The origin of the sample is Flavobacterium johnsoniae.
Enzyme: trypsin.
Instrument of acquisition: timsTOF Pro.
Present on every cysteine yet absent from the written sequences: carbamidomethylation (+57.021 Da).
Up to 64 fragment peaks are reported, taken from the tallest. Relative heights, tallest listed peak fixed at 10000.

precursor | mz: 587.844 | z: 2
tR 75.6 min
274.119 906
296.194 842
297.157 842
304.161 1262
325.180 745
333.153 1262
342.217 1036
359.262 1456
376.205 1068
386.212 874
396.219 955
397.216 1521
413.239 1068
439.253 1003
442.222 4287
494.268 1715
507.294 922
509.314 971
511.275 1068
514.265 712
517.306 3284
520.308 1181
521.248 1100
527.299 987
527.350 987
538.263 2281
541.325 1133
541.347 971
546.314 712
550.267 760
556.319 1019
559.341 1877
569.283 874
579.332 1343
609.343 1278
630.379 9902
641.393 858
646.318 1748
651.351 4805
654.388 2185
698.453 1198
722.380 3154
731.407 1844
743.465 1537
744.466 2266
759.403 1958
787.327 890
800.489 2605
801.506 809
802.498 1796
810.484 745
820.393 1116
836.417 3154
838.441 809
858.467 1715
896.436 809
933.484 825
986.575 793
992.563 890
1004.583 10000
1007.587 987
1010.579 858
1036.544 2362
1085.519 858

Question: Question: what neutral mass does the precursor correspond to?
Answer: (m/z − 1.00728) × 2 = 1173.673 Da.

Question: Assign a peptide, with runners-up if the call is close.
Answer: {"GIGFGIAEALVK": 0.99}

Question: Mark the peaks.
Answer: y(3) 359.262, internal-EALV 413.239, b(6)-H2O 527.299, y(5)-H2O 541.325, y(5) 559.341, precursor-NH3^2 579.332, y(6) 630.379, y(7) 743.465, y(8) 800.489, y(10)-H2O 986.575, y(10) 1004.583, b(11)-H2O 1010.579